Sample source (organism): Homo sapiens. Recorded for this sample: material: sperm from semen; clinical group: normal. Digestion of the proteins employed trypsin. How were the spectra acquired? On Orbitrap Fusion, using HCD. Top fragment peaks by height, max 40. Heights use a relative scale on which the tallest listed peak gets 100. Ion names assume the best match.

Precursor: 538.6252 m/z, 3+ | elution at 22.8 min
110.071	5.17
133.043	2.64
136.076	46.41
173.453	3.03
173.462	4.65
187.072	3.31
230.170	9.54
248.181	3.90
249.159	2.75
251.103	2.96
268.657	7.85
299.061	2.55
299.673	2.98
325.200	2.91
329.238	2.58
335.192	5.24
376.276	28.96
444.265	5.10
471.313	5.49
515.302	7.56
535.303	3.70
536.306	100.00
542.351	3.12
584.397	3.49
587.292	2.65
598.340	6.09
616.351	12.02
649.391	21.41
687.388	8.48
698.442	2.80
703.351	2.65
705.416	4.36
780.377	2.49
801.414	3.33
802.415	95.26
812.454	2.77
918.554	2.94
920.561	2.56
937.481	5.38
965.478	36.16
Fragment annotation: 376.276 y1; 536.306 y2; 268.657 y2++; 649.391 y3; 325.200 y3++; 812.454 y4; 329.238 b1; 444.265 b2; 515.302 b3; 616.351 b4; 687.388 b5; 802.415 b6; 965.478 b7; 598.340 b4-H2O; 937.481 a7; 187.072 int(DA); 133.043 C(cam) immonium; 136.076 Y immonium; 230.170 intact tag
Best match: (tmt)-VDATADYIC(cam)K(tmt)
Estimated confidence: firm, 99%
Chemical formula: C65[13C]8H118N14[15N]2O22S; Explained intensity: 85%; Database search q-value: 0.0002; From protein: ATP-citrate synthase (ACLY, P53396); Protein positions: 221-230; Precursor neutral mass: 1612.854 Da; Order not fixed by the main ion series: none